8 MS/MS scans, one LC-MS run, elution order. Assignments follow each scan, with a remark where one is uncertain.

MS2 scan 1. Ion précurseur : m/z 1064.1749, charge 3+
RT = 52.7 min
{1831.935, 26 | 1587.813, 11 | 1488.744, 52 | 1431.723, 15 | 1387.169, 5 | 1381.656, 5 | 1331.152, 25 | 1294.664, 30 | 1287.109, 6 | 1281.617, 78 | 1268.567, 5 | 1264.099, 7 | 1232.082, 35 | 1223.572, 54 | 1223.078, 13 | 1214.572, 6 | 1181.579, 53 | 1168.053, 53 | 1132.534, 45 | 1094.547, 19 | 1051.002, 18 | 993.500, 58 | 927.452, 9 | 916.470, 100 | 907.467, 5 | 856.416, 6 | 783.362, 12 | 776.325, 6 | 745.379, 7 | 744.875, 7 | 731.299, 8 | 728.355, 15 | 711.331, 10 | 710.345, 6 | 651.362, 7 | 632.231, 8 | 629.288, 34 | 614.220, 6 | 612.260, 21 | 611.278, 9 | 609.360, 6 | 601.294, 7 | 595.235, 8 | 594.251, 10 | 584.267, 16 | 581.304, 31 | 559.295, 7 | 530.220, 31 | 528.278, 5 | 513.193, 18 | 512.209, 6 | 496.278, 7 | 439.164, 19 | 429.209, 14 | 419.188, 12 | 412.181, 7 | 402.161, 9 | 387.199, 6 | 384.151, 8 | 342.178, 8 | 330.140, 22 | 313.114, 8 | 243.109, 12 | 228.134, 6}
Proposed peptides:
1. AESNQVVQAYN(-nh3)GDPFVGHLSTPISDSAFTR [70%]
2. other [30%]
Neutral mass: 3189.503 Da
Fragment matches:
{1831.935, 26 "y17" | 1587.813, 11 "y15" | 1488.744, 52 "y14" | 1431.723, 15 "y13" | 1387.169, 5 "unknown" | 1381.656, 5 "unknown" | 1331.152, 25 "y25++" | 1294.664, 30 "y12" | 1287.109, 6 "unknown" | 1281.617, 78 "y24++" | 1268.567, 5 "unknown" | 1264.099, 7 "unknown" | 1232.082, 35 "y23++" | 1223.572, 54 "y23-NH3++" | 1223.078, 13 "y23-H2O++" | 1214.572, 6 "unknown" | 1181.579, 53 "y11" | 1168.053, 53 "y22++" | 1132.534, 45 "y21++" | 1094.547, 19 "y10" | 1051.002, 18 "y20++" | 993.500, 58 "y9" | 927.452, 9 "b9" | 916.470, 100 "y17++" | 907.467, 5 "y17-H2O++" | 856.416, 6 "b8" | 783.362, 12 "y7" | 776.325, 6 "unknown" | 745.379, 7 "y14++ isotope" | 744.875, 7 "y14++" | 731.299, 8 "unknown" | 728.355, 15 "b7" | 711.331, 10 "b7-NH3" | 710.345, 6 "b7-H2O" | 651.362, 7 "internal PFVGHL" | 632.231, 8 "unknown" | 629.288, 34 "b6" | 614.220, 6 "unknown" | 612.260, 21 "b6-NH3" | 611.278, 9 "b6-H2O" | 609.360, 6 "unknown" | 601.294, 7 "a6" | 595.235, 8 "unknown" | 594.251, 10 "unknown" | 584.267, 16 "unknown" | 581.304, 31 "y5" | 559.295, 7 "unknown" | 530.220, 31 "b5" | 528.278, 5 "unknown" | 513.193, 18 "b5-NH3" | 512.209, 6 "b5-H2O" | 496.278, 7 "unknown" | 439.164, 19 "unknown" | 429.209, 14 "internal SNQV" | 419.188, 12 "unknown" | 412.181, 7 "unknown" | 402.161, 9 "b4" | 387.199, 6 "unknown" | 384.151, 8 "b4-H2O" | 342.178, 8 "internal NQV" | 330.140, 22 "internal SNQ" | 313.114, 8 "unknown" | 243.109, 12 "internal NQ" | 228.134, 6 "internal QV"}

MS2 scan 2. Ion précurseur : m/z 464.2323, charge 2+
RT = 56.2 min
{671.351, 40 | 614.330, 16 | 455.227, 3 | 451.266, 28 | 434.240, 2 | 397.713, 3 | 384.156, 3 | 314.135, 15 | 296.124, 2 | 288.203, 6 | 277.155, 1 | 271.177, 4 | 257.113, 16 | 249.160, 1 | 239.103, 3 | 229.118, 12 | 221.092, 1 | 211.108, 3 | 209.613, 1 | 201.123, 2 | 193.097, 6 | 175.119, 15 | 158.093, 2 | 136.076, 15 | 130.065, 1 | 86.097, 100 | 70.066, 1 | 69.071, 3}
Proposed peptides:
1. (fo)-DIGYYLR [85%]
2. other [15%]
Molecular formula: C43H62N10O13; Precursor error: +0.3 ppm; Bond coverage: 5 of 6; Protein's organism: Synechocystis sp.; Neutral mass: 926.450 Da
Fragment matches:
{671.351, 40 "y5" | 614.330, 16 "y4" | 455.227, 3 "prec-H2O++" | 451.266, 28 "y3" | 434.240, 2 "y3-NH3" | 397.713, 3 "unknown" | 384.156, 3 "internal GYY" | 314.135, 15 "b3" | 296.124, 2 "b3-H2O" | 288.203, 6 "y2" | 277.155, 1 "internal YL" | 271.177, 4 "y2-NH3" | 257.113, 16 "b2" | 249.160, 1 "internal YL-CO" | 239.103, 3 "b2-H2O" | 229.118, 12 "a2" | 221.092, 1 "internal GY" | 211.108, 3 "unknown" | 209.613, 1 "unknown" | 201.123, 2 "unknown" | 193.097, 6 "internal GY-CO" | 175.119, 15 "y1" | 158.093, 2 "y1-NH3" | 136.076, 15 "imm Y" | 130.065, 1 "unknown" | 86.097, 100 "imm L/I" | 70.066, 1 "unknown" | 69.071, 3 "unknown"}

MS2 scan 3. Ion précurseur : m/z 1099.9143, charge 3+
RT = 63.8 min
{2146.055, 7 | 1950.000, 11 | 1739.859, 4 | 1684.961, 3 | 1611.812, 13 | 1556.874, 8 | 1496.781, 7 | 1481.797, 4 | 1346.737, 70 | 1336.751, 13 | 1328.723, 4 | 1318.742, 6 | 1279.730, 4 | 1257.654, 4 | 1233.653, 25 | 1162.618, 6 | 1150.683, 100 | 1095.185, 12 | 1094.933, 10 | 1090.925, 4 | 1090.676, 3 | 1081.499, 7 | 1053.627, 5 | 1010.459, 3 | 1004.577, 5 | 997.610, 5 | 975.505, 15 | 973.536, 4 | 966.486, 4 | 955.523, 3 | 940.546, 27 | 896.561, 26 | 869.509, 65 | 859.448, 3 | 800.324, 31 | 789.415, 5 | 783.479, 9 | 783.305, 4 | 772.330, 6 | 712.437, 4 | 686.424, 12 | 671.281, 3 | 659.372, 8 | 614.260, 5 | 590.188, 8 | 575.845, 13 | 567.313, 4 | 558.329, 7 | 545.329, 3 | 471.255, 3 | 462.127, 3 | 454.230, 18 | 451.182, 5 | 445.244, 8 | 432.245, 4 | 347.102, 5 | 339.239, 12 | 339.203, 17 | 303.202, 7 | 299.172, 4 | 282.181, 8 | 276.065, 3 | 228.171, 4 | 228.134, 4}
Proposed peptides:
1. SFDTPLKPYLAIPIQDC(cam)GEPLAPINLEGVK at M+2 [99%]
Molecular formula: C151H239N35O45S; Bond coverage: 18 of 29; Protein's organism: Synechocystis sp.; Neutral mass: 3296.721 Da (M+2 peak)
Fragment matches:
{2146.055, 7 "b19" | 1950.000, 11 "y18" | 1739.859, 4 "y16" | 1684.961, 3 "unknown" | 1611.812, 13 "y15" | 1556.874, 8 "b14" | 1496.781, 7 "y14" | 1481.797, 4 "unknown" | 1346.737, 70 "b12" | 1336.751, 13 "y13" | 1328.723, 4 "b12-H2O" | 1318.742, 6 "y13-H2O" | 1279.730, 4 "y12" | 1257.654, 4 "unknown" | 1233.653, 25 "b11" | 1162.618, 6 "b10" | 1150.683, 100 "y11" | 1095.185, 12 "unknown" | 1094.933, 10 "unknown" | 1090.925, 4 "unknown" | 1090.676, 3 "unknown" | 1081.499, 7 "unknown" | 1053.627, 5 "y10" | 1010.459, 3 "unknown" | 1004.577, 5 "unknown" | 997.610, 5 "unknown" | 975.505, 15 "y18++" | 973.536, 4 "unknown" | 966.486, 4 "unknown" | 955.523, 3 "unknown" | 940.546, 27 "y9" | 896.561, 26 "unknown" | 869.509, 65 "y8" | 859.448, 3 "unknown" | 800.324, 31 "unknown" | 789.415, 5 "b7" | 783.479, 9 "unknown" | 783.305, 4 "unknown" | 772.330, 6 "unknown" | 712.437, 4 "internal PLKPYL" | 686.424, 12 "unknown" | 671.281, 3 "internal PIQDC(cam)G" | 659.372, 8 "y6" | 614.260, 5 "internal PIQDC(cam)" | 590.188, 8 "unknown" | 575.845, 13 "y11++" | 567.313, 4 "internal PINLE" | 558.329, 7 "internal PYLAI" | 545.329, 3 "y5" | 471.255, 3 "unknown" | 462.127, 3 "internal DC(cam)GE" | 454.230, 18 "internal PIQD" | 451.182, 5 "b4" | 445.244, 8 "internal PYLA" | 432.245, 4 "y4" | 347.102, 5 "internal C(cam)GE" | 339.239, 12 "internal PLK" | 339.203, 17 "internal PIQ" | 303.202, 7 "y3" | 299.172, 4 "unknown" | 282.181, 8 "internal AIP" | 276.065, 3 "internal DC(cam)" | 228.171, 4 "y2-H2O" | 228.134, 4 "internal IN"}

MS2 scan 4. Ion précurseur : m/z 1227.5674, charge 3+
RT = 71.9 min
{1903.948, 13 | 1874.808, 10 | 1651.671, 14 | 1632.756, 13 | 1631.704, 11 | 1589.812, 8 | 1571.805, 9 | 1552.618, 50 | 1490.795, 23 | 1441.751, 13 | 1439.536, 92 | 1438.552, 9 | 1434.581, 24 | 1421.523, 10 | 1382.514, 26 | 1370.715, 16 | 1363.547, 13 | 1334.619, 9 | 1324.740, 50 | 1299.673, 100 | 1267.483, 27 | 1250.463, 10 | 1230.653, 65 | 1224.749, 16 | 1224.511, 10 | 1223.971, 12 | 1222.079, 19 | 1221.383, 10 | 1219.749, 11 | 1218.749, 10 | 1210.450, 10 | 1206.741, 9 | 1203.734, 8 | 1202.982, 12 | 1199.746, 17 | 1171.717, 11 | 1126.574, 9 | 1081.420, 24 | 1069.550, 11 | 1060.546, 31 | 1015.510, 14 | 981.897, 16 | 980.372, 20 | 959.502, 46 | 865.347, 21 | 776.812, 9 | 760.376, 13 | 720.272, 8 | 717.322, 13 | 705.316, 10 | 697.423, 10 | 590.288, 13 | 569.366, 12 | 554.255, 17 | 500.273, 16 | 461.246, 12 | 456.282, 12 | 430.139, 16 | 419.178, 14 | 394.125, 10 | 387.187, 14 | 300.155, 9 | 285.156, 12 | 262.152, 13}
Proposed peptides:
1. LQTLLQDEQGIDYDLVNAVLGN(deam)GETN(deam)C(cam)DEAQSR [99%]
Molecular formula: C152H242N42O62S; Precursor error: +0.2 ppm; Bond coverage: 17 of 32; Protein's organism: Synechocystis sp.; Neutral mass: 3679.680 Da
Fragment matches:
{1903.948, 13 "unknown" | 1874.808, 10 "unknown" | 1651.671, 14 "y15" | 1632.756, 13 "unknown" | 1631.704, 11 "unknown" | 1589.812, 8 "unknown" | 1571.805, 9 "unknown" | 1552.618, 50 "y14" | 1490.795, 23 "unknown" | 1441.751, 13 "unknown" | 1439.536, 92 "y13" | 1438.552, 9 "unknown" | 1434.581, 24 "unknown" | 1421.523, 10 "y13-H2O" | 1382.514, 26 "y12" | 1370.715, 16 "unknown" | 1363.547, 13 "unknown" | 1334.619, 9 "unknown" | 1324.740, 50 "unknown" | 1299.673, 100 "unknown" | 1267.483, 27 "y11" | 1250.463, 10 "y11-NH3" | 1230.653, 65 "unknown" | 1224.749, 16 "unknown" | 1224.511, 10 "unknown" | 1223.971, 12 "unknown" | 1222.079, 19 "unknown" | 1221.383, 10 "unknown" | 1219.749, 11 "unknown" | 1218.749, 10 "unknown" | 1210.450, 10 "unknown" | 1206.741, 9 "unknown" | 1203.734, 8 "unknown" | 1202.982, 12 "unknown" | 1199.746, 17 "unknown" | 1171.717, 11 "unknown" | 1126.574, 9 "b10" | 1081.420, 24 "y9" | 1069.550, 11 "b9" | 1060.546, 31 "unknown" | 1015.510, 14 "unknown" | 981.897, 16 "unknown" | 980.372, 20 "y8" | 959.502, 46 "unknown" | 865.347, 21 "y7" | 776.812, 9 "y14++" | 760.376, 13 "unknown" | 720.272, 8 "y13++" | 717.322, 13 "unknown" | 705.316, 10 "y6" | 697.423, 10 "b6" | 590.288, 13 "y5" | 569.366, 12 "b5" | 554.255, 17 "unknown" | 500.273, 16 "unknown" | 461.246, 12 "y4" | 456.282, 12 "b4" | 430.139, 16 "unknown" | 419.178, 14 "unknown" | 394.125, 10 "internal DYD" | 387.187, 14 "unknown" | 300.155, 9 "unknown" | 285.156, 12 "internal VNA" | 262.152, 13 "y2"}

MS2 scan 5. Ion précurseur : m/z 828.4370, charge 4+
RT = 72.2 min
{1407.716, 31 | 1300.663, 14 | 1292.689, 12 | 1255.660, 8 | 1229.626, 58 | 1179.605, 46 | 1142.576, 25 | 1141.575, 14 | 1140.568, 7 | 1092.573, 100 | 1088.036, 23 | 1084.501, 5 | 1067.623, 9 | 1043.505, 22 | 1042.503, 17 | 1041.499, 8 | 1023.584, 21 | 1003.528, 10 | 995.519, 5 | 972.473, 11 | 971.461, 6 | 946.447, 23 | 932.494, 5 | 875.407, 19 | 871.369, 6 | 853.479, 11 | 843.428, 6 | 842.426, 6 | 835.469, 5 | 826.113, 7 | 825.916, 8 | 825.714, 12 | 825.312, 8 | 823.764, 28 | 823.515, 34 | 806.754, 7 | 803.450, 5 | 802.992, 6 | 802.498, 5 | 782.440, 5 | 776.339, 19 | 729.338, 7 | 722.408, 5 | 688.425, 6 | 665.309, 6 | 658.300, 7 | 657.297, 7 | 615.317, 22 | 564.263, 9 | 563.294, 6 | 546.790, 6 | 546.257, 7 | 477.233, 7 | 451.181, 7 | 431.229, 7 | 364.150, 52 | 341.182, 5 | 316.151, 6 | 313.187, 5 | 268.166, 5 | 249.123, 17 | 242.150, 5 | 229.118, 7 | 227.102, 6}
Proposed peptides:
1. EVALQLQALGIPGLYC(cam)GQVAPE(me)GEDLTDIVK [20%]
2. EVALQLQALGIPGLYC(cam)GQVAPEGE(me)DLTDIVK [15%]
3. other [65%]
Neutral mass: 3309.719 Da
Fragment matches (first sequence):
{1407.716, 31 "unknown" | 1300.663, 14 "y12" | 1292.689, 12 "unknown" | 1255.660, 8 "unknown" | 1229.626, 58 "y11" | 1179.605, 46 "unknown" | 1142.576, 25 "unknown" | 1141.575, 14 "unknown" | 1140.568, 7 "unknown" | 1092.573, 100 "unknown" | 1088.036, 23 "y20++" | 1084.501, 5 "unknown" | 1067.623, 9 "unknown" | 1043.505, 22 "unknown" | 1042.503, 17 "unknown" | 1041.499, 8 "unknown" | 1023.584, 21 "b10" | 1003.528, 10 "unknown" | 995.519, 5 "unknown" | 972.473, 11 "unknown" | 971.461, 6 "unknown" | 946.447, 23 "unknown" | 932.494, 5 "y8" | 875.407, 19 "unknown" | 871.369, 6 "unknown" | 853.479, 11 "b8" | 843.428, 6 "unknown" | 842.426, 6 "unknown" | 835.469, 5 "b8-H2O" | 826.113, 7 "unknown" | 825.916, 8 "unknown" | 825.714, 12 "unknown" | 825.312, 8 "unknown" | 823.764, 28 "unknown" | 823.515, 34 "unknown" | 806.754, 7 "unknown" | 803.450, 5 "y7" | 802.992, 6 "unknown" | 802.498, 5 "unknown" | 782.440, 5 "b7" | 776.339, 19 "unknown" | 729.338, 7 "unknown" | 722.408, 5 "unknown" | 688.425, 6 "y6" | 665.309, 6 "unknown" | 658.300, 7 "unknown" | 657.297, 7 "unknown" | 615.317, 22 "y11++" | 564.263, 9 "unknown" | 563.294, 6 "unknown" | 546.790, 6 "unknown" | 546.257, 7 "unknown" | 477.233, 7 "unknown" | 451.181, 7 "unknown" | 431.229, 7 "internal PGLY" | 364.150, 52 "unknown" | 341.182, 5 "unknown" | 316.151, 6 "unknown" | 313.187, 5 "internal ALQ" | 268.166, 5 "internal GIP" | 249.123, 17 "unknown" | 242.150, 5 "internal ALG" | 229.118, 7 "b2" | 227.102, 6 "unknown"}

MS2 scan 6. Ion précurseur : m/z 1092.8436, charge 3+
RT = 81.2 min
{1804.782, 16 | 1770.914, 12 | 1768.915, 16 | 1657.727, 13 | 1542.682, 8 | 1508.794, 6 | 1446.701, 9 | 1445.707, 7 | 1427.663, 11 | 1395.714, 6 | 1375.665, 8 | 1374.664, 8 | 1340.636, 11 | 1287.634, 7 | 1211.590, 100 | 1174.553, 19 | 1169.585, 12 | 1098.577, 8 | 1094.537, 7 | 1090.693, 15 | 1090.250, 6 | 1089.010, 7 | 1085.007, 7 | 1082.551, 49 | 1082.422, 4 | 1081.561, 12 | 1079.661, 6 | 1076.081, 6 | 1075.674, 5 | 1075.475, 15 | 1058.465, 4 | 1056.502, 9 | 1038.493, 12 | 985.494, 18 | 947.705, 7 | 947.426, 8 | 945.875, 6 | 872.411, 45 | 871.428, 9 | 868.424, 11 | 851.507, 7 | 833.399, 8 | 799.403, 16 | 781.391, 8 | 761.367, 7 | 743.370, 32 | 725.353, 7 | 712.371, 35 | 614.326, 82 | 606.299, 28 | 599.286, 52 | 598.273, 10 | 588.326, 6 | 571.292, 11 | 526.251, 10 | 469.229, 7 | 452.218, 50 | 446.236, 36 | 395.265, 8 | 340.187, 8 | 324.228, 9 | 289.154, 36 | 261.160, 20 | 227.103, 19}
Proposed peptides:
1. (+26)-VYYFISSSTLGDIFDDSEPELEEPAPSSR [90%]
Precursor error: +1.7 ppm; Bond coverage: 16 of 28; Protein's organism: Synechocystis sp.; Neutral mass: 3275.509 Da
Fragment matches:
{1804.782, 16 "y16" | 1770.914, 12 "unknown" | 1768.915, 16 "unknown" | 1657.727, 13 "y15" | 1542.682, 8 "y14" | 1508.794, 6 "unknown" | 1446.701, 9 "unknown" | 1445.707, 7 "unknown" | 1427.663, 11 "y13" | 1395.714, 6 "unknown" | 1375.665, 8 "unknown" | 1374.664, 8 "unknown" | 1340.636, 11 "y12" | 1287.634, 7 "unknown" | 1211.590, 100 "y11" | 1174.553, 19 "unknown" | 1169.585, 12 "b10-H2O" | 1098.577, 8 "unknown" | 1094.537, 7 "unknown" | 1090.693, 15 "unknown" | 1090.250, 6 "unknown" | 1089.010, 7 "unknown" | 1085.007, 7 "unknown" | 1082.551, 49 "unknown" | 1082.422, 4 "unknown" | 1081.561, 12 "unknown" | 1079.661, 6 "unknown" | 1076.081, 6 "unknown" | 1075.674, 5 "unknown" | 1075.475, 15 "unknown" | 1058.465, 4 "unknown" | 1056.502, 9 "b9-H2O" | 1038.493, 12 "unknown" | 985.494, 18 "y9" | 947.705, 7 "unknown" | 947.426, 8 "unknown" | 945.875, 6 "unknown" | 872.411, 45 "y8" | 871.428, 9 "unknown" | 868.424, 11 "b7-H2O" | 851.507, 7 "unknown" | 833.399, 8 "unknown" | 799.403, 16 "b6" | 781.391, 8 "b6-H2O" | 761.367, 7 "unknown" | 743.370, 32 "y7" | 725.353, 7 "y7-H2O" | 712.371, 35 "b5" | 614.326, 82 "y6" | 606.299, 28 "y11++" | 599.286, 52 "b4" | 598.273, 10 "internal PELEE" | 588.326, 6 "unknown" | 571.292, 11 "a4" | 526.251, 10 "unknown" | 469.229, 7 "internal EPEL" | 452.218, 50 "b3" | 446.236, 36 "y4" | 395.265, 8 "unknown" | 340.187, 8 "internal PEL" | 324.228, 9 "unknown" | 289.154, 36 "b2" | 261.160, 20 "a2" | 227.103, 19 "internal EP"}

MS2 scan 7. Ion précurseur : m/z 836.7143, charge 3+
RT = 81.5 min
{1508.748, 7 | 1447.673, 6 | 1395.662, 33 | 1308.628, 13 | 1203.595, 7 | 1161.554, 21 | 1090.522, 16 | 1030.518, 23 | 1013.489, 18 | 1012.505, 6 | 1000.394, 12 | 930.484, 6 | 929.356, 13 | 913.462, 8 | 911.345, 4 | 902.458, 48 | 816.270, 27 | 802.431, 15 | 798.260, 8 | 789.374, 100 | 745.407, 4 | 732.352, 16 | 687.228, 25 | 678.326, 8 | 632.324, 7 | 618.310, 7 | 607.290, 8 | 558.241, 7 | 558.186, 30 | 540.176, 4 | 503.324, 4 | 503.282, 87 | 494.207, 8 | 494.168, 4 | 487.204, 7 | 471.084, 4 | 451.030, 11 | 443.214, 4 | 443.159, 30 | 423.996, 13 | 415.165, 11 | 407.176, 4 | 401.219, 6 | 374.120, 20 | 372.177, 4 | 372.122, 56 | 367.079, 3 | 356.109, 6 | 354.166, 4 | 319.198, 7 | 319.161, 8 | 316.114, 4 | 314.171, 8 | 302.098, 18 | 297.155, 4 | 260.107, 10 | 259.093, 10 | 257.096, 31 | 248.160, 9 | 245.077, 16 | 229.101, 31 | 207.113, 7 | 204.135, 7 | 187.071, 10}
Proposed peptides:
1. C(pyrocam)LDADEELAISFMQIGNDPSATK [75%]
2. other [25%]
Neutral mass: 2507.121 Da
Fragment matches:
{1508.748, 7 "y14" | 1447.673, 6 "unknown" | 1395.662, 33 "y13" | 1308.628, 13 "y12" | 1203.595, 7 "unknown" | 1161.554, 21 "y11" | 1090.522, 16 "unknown" | 1030.518, 23 "y10" | 1013.489, 18 "y10-NH3" | 1012.505, 6 "y10-H2O" | 1000.394, 12 "b9" | 930.484, 6 "unknown" | 929.356, 13 "b8" | 913.462, 8 "unknown" | 911.345, 4 "b8-H2O" | 902.458, 48 "y9" | 816.270, 27 "b7" | 802.431, 15 "unknown" | 798.260, 8 "b7-H2O" | 789.374, 100 "y8" | 745.407, 4 "unknown" | 732.352, 16 "y7" | 687.228, 25 "b6" | 678.326, 8 "unknown" | 632.324, 7 "unknown" | 618.310, 7 "y6" | 607.290, 8 "unknown" | 558.241, 7 "unknown" | 558.186, 30 "b5" | 540.176, 4 "b5-H2O" | 503.324, 4 "unknown" | 503.282, 87 "y5" | 494.207, 8 "internal SFMQ" | 494.168, 4 "unknown" | 487.204, 7 "internal DEEL" | 471.084, 4 "unknown" | 451.030, 11 "unknown" | 443.214, 4 "internal EELA" | 443.159, 30 "b4" | 423.996, 13 "unknown" | 415.165, 11 "a4" | 407.176, 4 "internal FMQ" | 401.219, 6 "unknown" | 374.120, 20 "internal DEE" | 372.177, 4 "internal EEL" | 372.122, 56 "b3" | 367.079, 3 "unknown" | 356.109, 6 "internal DEE-H2O" | 354.166, 4 "internal EEL-H2O" | 319.198, 7 "y3" | 319.161, 8 "unknown" | 316.114, 4 "internal ADE" | 314.171, 8 "internal ELA" | 302.098, 18 "internal DAD" | 297.155, 4 "unknown" | 260.107, 10 "internal MQ" | 259.093, 10 "internal EE" | 257.096, 31 "b2" | 248.160, 9 "y2" | 245.077, 16 "internal DE" | 229.101, 31 "a2" | 207.113, 7 "unknown" | 204.135, 7 "unknown" | 187.071, 10 "internal DA"}

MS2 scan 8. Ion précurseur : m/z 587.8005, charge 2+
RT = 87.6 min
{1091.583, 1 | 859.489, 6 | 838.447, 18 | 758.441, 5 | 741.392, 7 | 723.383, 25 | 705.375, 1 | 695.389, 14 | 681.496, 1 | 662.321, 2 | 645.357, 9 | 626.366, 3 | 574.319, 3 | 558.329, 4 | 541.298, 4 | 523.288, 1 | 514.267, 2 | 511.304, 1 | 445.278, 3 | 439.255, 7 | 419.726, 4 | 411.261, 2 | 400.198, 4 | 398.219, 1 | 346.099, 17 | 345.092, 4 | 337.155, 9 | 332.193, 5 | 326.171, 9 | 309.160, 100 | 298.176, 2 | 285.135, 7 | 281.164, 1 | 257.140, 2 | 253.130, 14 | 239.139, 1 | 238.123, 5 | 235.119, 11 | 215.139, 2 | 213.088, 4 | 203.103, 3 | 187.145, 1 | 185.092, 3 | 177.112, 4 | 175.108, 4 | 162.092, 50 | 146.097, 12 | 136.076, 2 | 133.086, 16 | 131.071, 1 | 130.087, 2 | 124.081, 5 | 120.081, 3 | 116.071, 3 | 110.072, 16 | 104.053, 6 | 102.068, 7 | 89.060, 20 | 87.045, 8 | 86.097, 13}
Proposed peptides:
1. (+26)-FYPDLLFHP [70%]
2. other [30%]
Neutral mass: 1173.586 Da
Fragment matches:
{1091.583, 1 "unknown" | 859.489, 6 "unknown" | 838.447, 18 "y7" | 758.441, 5 "unknown" | 741.392, 7 "y6" | 723.383, 25 "y6-H2O" | 705.375, 1 "unknown" | 695.389, 14 "unknown" | 681.496, 1 "unknown" | 662.321, 2 "b5" | 645.357, 9 "unknown" | 626.366, 3 "y5" | 574.319, 3 "unknown" | 558.329, 4 "unknown" | 541.298, 4 "unknown" | 523.288, 1 "unknown" | 514.267, 2 "unknown" | 511.304, 1 "internal LLFH" | 445.278, 3 "unknown" | 439.255, 7 "internal PDLL" | 419.726, 4 "y7++" | 411.261, 2 "unknown" | 400.198, 4 "y3" | 398.219, 1 "internal LFH" | 346.099, 17 "unknown" | 345.092, 4 "unknown" | 337.155, 9 "b2" | 332.193, 5 "unknown" | 326.171, 9 "internal PDL" | 309.160, 100 "a2" | 298.176, 2 "unknown" | 285.135, 7 "internal FH" | 281.164, 1 "unknown" | 257.140, 2 "internal FH-CO" | 253.130, 14 "y2" | 239.139, 1 "unknown" | 238.123, 5 "unknown" | 235.119, 11 "y2-H2O" | 215.139, 2 "unknown" | 213.088, 4 "internal PD" | 203.103, 3 "unknown" | 187.145, 1 "unknown" | 185.092, 3 "internal PD-CO" | 177.112, 4 "unknown" | 175.108, 4 "unknown" | 162.092, 50 "unknown" | 146.097, 12 "a1" | 136.076, 2 "imm Y" | 133.086, 16 "unknown" | 131.071, 1 "unknown" | 130.087, 2 "unknown" | 124.081, 5 "unknown" | 120.081, 3 "imm F" | 116.071, 3 "y1" | 110.072, 16 "imm H" | 104.053, 6 "unknown" | 102.068, 7 "unknown" | 89.060, 20 "unknown" | 87.045, 8 "unknown" | 86.097, 13 "imm L/I"}

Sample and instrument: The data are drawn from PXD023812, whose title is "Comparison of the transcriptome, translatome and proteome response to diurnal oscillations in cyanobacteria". Species sampled: Synechocystis sp. PCC 6803 substr. GT-I. Conditions of this sample: strain: PCC 6803 substrain GT-I; material: cells; medium: BG-11; setting: turbidostat photobioreactor, artificial day-night light regime, 7% CO2. Digestion protease: trypsin. Instrument = Q Exactive HF; fragmentation = HCD.